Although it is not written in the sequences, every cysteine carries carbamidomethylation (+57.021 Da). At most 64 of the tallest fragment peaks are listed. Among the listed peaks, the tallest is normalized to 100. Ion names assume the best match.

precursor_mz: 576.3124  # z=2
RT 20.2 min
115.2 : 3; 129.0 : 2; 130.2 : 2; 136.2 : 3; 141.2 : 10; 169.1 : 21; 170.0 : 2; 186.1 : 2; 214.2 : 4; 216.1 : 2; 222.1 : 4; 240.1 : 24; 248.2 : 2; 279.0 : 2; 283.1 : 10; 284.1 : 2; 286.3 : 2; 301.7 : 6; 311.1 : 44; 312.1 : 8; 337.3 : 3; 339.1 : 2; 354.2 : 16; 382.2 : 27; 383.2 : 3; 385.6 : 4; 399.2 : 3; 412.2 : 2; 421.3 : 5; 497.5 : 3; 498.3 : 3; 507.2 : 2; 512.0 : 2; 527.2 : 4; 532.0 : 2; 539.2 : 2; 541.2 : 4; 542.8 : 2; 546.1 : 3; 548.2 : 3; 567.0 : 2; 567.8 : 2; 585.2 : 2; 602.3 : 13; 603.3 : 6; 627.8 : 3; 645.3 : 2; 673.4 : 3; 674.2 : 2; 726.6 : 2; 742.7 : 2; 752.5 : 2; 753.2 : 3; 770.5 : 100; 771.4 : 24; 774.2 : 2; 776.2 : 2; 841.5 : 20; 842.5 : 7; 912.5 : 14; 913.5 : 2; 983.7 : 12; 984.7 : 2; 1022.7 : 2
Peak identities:
602.3 y6
301.7 y6^2
673.4 y7
337.3 y7^2
770.5 y8
385.6 y8^2
841.5 y9
421.3 y9^2
912.5 y10
169.1 b2
240.1 b3
311.1 b4
382.2 b5
214.2 y2-18
585.2 y6-17
752.5 y8-18
222.1 b3-18
141.2 a2
283.1 a4
354.2 a5
383.2 b5 isotope
603.3 y6 isotope
771.4 y8 isotope
842.5 y9 isotope
913.5 y10 isotope
Putative peptide: APAAAPAPTTAGR 99%
Error: +0.7 ppm; Share of listed intensity explained: 79%; Cleavages seen: 6 of 12; Taxon: Methylorubrum extorquens

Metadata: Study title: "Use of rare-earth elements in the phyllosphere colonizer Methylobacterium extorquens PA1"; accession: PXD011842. The sample material stems from Methylorubrum extorquens PA1. Sample details: strain: PA1; material: bacterial cells; setting: in planta (Arabidopsis thaliana phyllosphere). Proteins were subjected to digestion with trypsin. Instrument: Orbitrap Fusion; fragmentation: HCD. Fragment tolerance: 0.5 m/z.